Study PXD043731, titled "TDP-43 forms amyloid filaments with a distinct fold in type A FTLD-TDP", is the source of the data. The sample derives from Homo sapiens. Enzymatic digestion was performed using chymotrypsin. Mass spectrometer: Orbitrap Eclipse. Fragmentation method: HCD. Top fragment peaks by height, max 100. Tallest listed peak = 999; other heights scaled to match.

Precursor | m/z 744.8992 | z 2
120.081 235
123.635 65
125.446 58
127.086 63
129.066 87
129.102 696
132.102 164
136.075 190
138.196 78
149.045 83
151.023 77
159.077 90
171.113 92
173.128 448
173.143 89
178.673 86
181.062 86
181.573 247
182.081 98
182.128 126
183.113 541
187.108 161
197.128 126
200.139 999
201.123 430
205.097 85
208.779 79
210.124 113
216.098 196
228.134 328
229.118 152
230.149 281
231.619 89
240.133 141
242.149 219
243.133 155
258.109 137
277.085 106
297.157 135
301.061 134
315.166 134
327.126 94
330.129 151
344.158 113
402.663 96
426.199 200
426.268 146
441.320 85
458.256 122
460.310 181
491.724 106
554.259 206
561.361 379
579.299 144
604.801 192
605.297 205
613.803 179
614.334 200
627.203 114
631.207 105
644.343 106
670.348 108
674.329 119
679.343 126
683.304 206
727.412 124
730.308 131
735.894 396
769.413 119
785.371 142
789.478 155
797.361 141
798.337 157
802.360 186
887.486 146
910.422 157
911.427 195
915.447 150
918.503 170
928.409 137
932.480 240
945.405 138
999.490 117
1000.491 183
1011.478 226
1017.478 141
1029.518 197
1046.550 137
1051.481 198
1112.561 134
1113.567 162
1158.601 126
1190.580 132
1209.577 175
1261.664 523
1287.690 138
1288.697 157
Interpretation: QVSQQEDITKSLL
Certainty: secure, 99%
Mods: none
Molecular formula: C63H109N17O24
Calculated monoisotopic mass: 1487.7831 Da
Precursor mass error: +0.5 ppm
From protein: Inositol monophosphatase 1 (IMPA1, P29218)
Species: Homo sapiens
Observed mass: 1487.784 Da
Matched peaks: 132.102 (y1), 200.139 (a2), 210.124 (b2-H2O), 228.134 (b2), 297.157 (b3-H2O), 315.166 (b3), 344.158 (internal SQQ), 426.199 (b4-NH3), 460.310 (y4), 554.259 (b5-NH3), 561.361 (y5), 579.299 (b10++), 613.803 (b11-H2O++), 670.348 (b12-H2O++), 679.343 (b12++), 683.304 (b6-NH3), 735.894 (prec-H2O++), 789.478 (y7), 798.337 (b7-NH3), 910.422 (b8-H2O), 911.427 (b8-NH3), 918.503 (y8), 1011.478 (b9-H2O), 1261.664 (y11)